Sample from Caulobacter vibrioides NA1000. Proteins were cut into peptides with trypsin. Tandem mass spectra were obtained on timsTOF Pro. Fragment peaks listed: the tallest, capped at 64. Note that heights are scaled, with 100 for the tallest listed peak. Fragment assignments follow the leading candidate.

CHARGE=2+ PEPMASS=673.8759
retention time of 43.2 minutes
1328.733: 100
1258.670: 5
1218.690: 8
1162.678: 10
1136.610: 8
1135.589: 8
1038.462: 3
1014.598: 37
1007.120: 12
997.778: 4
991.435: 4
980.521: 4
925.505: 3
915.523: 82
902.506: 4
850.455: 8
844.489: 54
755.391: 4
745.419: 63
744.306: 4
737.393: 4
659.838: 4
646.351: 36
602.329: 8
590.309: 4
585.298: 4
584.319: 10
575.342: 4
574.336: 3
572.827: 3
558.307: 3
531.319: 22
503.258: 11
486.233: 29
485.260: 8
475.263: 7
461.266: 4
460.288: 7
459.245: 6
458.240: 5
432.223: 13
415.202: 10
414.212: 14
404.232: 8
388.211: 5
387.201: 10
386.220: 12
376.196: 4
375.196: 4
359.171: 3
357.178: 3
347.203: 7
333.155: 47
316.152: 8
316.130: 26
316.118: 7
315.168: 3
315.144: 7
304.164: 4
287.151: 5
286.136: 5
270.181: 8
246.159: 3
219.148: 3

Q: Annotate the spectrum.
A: 246.159 -> y2+, 270.181 -> internal VAV, 304.164 -> internal GFV, 315.144 -> b3-H2O+, 315.168 -> y6-NH3++, 316.130 -> b3-NH3+, 333.155 -> b3+, 347.203 -> y3+, 404.232 -> a4+, 414.212 -> b4-H2O+, 415.202 -> b4-NH3+, 432.223 -> b4+, 460.288 -> y4+, 475.263 -> a5+, 486.233 -> b5-NH3+, 503.258 -> b5+, 531.319 -> y5+, 572.827 -> y11-NH3++, 574.336 -> a6+, 584.319 -> b6-H2O+, 585.298 -> b6-NH3+, 602.329 -> b6+, 646.351 -> y6+, 745.419 -> y7+, 844.489 -> y8+, 915.523 -> y9+, 1014.598 -> y10+, 1218.690 -> y12+

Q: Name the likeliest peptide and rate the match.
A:
  QGFVAVVDALTAR [0.99]